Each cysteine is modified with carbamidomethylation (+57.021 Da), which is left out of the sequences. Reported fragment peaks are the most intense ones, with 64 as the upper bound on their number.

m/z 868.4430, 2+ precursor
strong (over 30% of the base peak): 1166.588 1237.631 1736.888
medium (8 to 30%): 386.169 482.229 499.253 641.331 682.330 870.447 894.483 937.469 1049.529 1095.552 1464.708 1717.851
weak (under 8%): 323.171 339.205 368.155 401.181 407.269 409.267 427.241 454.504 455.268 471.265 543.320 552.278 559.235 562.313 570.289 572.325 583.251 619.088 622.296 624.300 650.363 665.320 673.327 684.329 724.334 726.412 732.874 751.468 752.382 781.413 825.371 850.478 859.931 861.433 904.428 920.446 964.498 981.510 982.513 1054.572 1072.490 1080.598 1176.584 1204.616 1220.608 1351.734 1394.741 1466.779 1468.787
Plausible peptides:
1. DGVNLAANSLVESGHPR (99%)
Elemental formula: C72H118N24O26
Monoisotopic mass: 1734.8649 Da
Error: +3.8 ppm
Explained intensity: 48%
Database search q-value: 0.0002
From protein: Spectrin beta chain, erythrocytic (SPTB, P11277)
Protein's organism: Homo sapiens
Observed mass: 1734.871 Da
Order taken from the database: D1-V3, L10-V11, E12-H15, P16-R17
Identified fragments: [(368.155, "b4-H2O"), (386.169, "b4"), (482.229, "b5-NH3"), (499.253, "b5"), (552.278, "b6-H2O"), (570.289, "b6"), (624.300, "b7-NH3"), (641.331, "b7"), (682.330, "y6"), (724.334, "b15-NH3²⁺"), (732.874, "y14²⁺"), (825.371, "b9-NH3"), (859.931, "prec-NH3²⁺"), (894.483, "y8"), (937.469, "b10-H2O"), (964.498, "y9-NH3"), (981.510, "y9"), (982.513, "y9 isotope"), (1054.572, "b11"), (1095.552, "y10"), (1166.588, "y11"), (1220.608, "y12-NH3"), (1237.631, "y12"), (1464.708, "b15")]

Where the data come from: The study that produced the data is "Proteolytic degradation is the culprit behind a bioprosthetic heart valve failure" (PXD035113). Taxon: Homo sapiens. Proteolysis was carried out with trypsin. Run on maXis.